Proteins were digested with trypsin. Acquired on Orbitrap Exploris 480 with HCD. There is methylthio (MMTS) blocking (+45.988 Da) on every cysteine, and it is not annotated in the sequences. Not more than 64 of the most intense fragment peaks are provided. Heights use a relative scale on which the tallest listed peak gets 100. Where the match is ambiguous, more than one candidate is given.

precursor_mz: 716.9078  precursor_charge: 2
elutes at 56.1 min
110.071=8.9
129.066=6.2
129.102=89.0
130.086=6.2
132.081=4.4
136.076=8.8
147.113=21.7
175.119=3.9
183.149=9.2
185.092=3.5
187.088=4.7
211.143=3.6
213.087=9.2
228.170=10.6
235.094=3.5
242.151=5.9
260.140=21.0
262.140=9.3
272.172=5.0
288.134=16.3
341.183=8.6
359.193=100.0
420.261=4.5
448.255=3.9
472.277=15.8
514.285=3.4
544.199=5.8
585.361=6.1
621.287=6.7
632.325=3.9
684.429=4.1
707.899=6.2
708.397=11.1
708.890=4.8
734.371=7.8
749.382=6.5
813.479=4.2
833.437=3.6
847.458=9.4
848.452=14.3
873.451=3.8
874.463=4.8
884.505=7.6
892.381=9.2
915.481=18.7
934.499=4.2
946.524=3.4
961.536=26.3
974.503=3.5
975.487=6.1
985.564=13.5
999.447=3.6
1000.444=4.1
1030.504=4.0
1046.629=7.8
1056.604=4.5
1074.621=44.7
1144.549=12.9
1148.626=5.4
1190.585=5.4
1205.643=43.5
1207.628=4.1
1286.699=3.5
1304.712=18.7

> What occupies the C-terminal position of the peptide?
That is lysine (K).

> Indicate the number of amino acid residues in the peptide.
It has 13 residues.

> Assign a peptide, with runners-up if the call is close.
KVGYTAEVLLPDK (very high, 99%)

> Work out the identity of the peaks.
129.102 is y1-18, 130.086 is y1-17, 136.076 is imm. Y, 147.113 is y1, 185.092 is int(PD-28), 211.143 is b2-17, 213.087 is int(PD), 228.170 is b2, 262.140 is y2, 341.183 is y3-18, 359.193 is y3, 420.261 is a4, 448.255 is b4, 472.277 is y4, 585.361 is y5, 684.429 is y6, 707.899 is precursor-18^2, 708.397 is precursor-17^2, 749.382 is b7, 813.479 is y7, 848.452 is b8, 884.505 is y8, 961.536 is b9, 985.564 is y9, 1046.629 is a10, 1056.604 is b10-18, 1074.621 is b10, 1148.626 is y10, 1205.643 is y11, 1286.699 is b12, 1304.712 is y12

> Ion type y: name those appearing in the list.
y1, y2, y3, y4, y5, y6, y7, y8, y9, y10, y11 and y12.

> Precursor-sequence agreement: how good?
Error +2.6 ppm vs. calculated m/z 716.9059.

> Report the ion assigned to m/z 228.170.
m/z 228.170 is due to b2, that is, the first 2 residues (KV), charge 1+.